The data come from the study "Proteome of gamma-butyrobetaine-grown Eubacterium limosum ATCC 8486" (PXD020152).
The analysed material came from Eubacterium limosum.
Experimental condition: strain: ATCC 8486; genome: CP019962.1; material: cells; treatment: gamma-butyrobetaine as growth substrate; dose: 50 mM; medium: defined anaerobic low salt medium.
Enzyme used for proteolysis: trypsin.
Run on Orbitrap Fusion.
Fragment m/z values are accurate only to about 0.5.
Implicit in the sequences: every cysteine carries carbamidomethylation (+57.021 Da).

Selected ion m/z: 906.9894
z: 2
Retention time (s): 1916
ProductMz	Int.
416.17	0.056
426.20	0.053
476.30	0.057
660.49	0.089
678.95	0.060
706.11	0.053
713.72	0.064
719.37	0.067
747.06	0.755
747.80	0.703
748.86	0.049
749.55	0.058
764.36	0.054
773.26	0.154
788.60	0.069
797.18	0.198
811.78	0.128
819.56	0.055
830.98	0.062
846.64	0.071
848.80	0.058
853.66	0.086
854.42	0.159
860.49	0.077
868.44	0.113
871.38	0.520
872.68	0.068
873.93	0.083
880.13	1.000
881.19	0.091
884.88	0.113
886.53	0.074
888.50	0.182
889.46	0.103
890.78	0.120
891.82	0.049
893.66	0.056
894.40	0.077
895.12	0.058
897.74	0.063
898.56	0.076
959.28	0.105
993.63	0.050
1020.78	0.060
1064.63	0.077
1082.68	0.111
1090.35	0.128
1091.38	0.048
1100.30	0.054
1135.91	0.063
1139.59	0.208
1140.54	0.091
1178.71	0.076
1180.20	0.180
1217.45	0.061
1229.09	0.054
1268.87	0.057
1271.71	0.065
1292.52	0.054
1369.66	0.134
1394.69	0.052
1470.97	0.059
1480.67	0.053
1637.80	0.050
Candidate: EAAATTEGPVLILAGAGSGK
Conf.: 0.90
Other possibilities: none
Modified residues: none | Matched intensity: 16% | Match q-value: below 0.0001 | Source protein: ATP-dependent DNA helicase (pcrA, A0AAC9QUP8) | Taxon: Eubacterium limosum | Residues whose order the peaks leave open: E1-T5, T6-E7, P9-V10, L13-A14, A16-K20
Peaks accounted for:
ion	m/z
y6	476.30
y8	660.49
y9	773.26
y10	886.53
y12	1082.68
y13	1139.59
y15	1369.66
b15	1394.69
y10-H2O	868.44
y12-H2O	1064.63
b5-H2O	426.20
a5	416.17
y13+i	1140.54